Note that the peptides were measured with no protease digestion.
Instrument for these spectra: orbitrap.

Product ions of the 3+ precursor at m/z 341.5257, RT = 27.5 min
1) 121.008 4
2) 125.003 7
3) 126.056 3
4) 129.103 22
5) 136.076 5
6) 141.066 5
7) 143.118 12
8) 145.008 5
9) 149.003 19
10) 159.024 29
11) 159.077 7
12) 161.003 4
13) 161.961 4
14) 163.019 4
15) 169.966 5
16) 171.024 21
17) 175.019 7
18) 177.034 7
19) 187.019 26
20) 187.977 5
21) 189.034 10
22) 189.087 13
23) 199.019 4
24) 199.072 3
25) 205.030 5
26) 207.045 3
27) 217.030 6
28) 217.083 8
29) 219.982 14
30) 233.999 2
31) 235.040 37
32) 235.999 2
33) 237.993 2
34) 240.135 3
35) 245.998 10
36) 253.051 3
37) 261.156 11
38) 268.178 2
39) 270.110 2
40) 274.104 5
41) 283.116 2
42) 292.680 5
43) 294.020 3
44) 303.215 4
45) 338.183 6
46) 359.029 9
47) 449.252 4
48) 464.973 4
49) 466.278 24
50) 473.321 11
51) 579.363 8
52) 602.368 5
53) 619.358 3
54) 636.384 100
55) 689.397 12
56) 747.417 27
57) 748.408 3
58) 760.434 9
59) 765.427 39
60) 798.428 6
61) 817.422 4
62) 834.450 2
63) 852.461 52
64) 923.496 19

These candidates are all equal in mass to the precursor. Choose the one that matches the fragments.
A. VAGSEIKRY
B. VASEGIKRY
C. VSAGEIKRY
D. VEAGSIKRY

B = VASEGIKRY. Count the b and y ions that match: 5 for A, 7 for B, 5 for C and 4 for D.

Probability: 99%
Assignments: y5 at 636.384 | y7 at 852.461 | y6 at 765.427 | y6-H2O at 747.417 | y3 at 466.278 | y8 at 923.496 | SE-CO internal at 189.087 | a2 at 143.118 | SE internal at 217.083 | y4 at 579.363 | AS internal at 159.077 | y2 at 338.183 | imm(Y) at 136.076 | SEG internal at 274.104 | AS-H2O internal at 141.066 | y3-NH3 at 449.252 | y5-NH3 at 619.358 | SE-H2O internal at 199.072 | b3-H2O at 240.135 | y7-H2O at 834.450